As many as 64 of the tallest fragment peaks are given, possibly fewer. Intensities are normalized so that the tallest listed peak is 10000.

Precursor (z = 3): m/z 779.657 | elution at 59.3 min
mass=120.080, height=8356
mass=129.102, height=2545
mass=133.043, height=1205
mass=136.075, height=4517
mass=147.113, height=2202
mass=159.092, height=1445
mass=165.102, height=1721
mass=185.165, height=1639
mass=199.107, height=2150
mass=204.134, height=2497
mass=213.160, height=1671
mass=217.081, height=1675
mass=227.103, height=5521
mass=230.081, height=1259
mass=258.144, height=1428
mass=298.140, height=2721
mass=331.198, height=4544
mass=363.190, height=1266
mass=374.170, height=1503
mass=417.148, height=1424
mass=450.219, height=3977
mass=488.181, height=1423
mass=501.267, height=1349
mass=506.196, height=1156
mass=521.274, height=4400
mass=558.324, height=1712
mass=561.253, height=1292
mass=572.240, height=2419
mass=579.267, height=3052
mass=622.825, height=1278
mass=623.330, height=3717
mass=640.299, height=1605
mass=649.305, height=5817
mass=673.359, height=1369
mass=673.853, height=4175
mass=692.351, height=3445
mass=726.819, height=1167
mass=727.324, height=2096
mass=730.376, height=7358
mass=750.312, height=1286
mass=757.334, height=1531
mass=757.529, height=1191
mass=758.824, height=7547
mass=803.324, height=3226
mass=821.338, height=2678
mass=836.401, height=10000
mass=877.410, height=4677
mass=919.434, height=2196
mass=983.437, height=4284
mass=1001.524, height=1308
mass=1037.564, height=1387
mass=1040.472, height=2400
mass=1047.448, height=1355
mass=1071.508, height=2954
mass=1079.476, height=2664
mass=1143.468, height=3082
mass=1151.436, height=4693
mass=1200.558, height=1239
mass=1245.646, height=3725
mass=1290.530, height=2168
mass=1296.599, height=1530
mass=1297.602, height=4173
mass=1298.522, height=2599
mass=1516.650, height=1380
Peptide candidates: {"DTVEM(+15.99)TGAPEFC(+57.02)M(+15.99)GSIESSEK": "99%"}
Elemental formula: C94H149N23O40S3
Calculated monoisotopic mass: 2335.9494 Da
Explained intensity: 43%
Bonds covered: 12 of 20
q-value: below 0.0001
Protein's organism: Toxoplasma gondii
Measured neutral mass: 2335.949 Da
Stretches of unproven order: D1-T2, V3-G7, P9-E10, G14-S15, S19-E20
Marked peaks:
120.080,immonium F
129.102,y1-H2O
133.043,immonium C(cam)
147.113,y1
217.081,b2
258.144,y2-H2O
298.140,b3-H2O
363.190,y3
450.219,y4
561.253,y5-H2O
572.240,y10²⁺
579.267,y5
692.351,y6
726.819,y13-CH4SO²⁺
750.312,b7
758.824,y13²⁺
803.324,b8-H2O
821.338,b8
836.401,y8
983.437,y9
1047.448,b10
1079.476,y10-CH4SO
1143.468,y10
1290.530,y11
1516.650,y13
Likely co-fragmented peptide: FKEEEEEDDFYM(+15.99)GDLNPSK/3 at m/z 780.00, with y3 331.198, y5 558.324, y6 673.359, y7 730.376, y8 877.410, y9 1040.472

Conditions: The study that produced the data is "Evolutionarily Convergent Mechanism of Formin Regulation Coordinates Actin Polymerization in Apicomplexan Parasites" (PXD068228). Sample species: Toxoplasma gondii ME49. Conditions of this sample: strain: ME49; extract: in-gel tryptic digest. Protease used: trypsin. The mass spectrometer was Orbitrap Eclipse.